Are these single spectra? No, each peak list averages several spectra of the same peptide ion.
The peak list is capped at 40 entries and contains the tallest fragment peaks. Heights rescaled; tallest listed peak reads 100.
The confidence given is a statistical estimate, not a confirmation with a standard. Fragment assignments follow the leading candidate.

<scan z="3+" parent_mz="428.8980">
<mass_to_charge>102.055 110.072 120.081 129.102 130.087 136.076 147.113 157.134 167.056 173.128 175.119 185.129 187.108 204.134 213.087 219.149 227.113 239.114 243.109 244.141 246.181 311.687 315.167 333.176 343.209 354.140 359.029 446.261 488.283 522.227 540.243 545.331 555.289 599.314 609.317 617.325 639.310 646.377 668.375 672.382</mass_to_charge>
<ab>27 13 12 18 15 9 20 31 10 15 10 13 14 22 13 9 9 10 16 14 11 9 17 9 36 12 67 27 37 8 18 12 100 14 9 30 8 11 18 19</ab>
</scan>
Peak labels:
mz,ion
147.113,y1 +K
204.134,y2 +G
333.176,y3 +E
446.261,y4 +L
545.331,y5 +V
646.377,y6 +T
239.114,b2 +TH
540.243,b5 +ATE
639.310,b6 +V
129.102,y1-H2O
130.087,y1-NH3
187.108,y2-NH3
315.167,y3-H2O
522.227,b5-H2O
102.055,immonium E
110.072,immonium H
Likeliest peptide: THATEVTVLEGK [0.99]
Formula: C55H93N15O20
Calculated mass: 1283.6721 Da
Bonds covered: 8 of 11
Organism: Escherichia coli
Order taken from the database: T1-H2, A3-E5

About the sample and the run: Taxonomy: Escherichia coli. The experiment used HCD for fragmentation.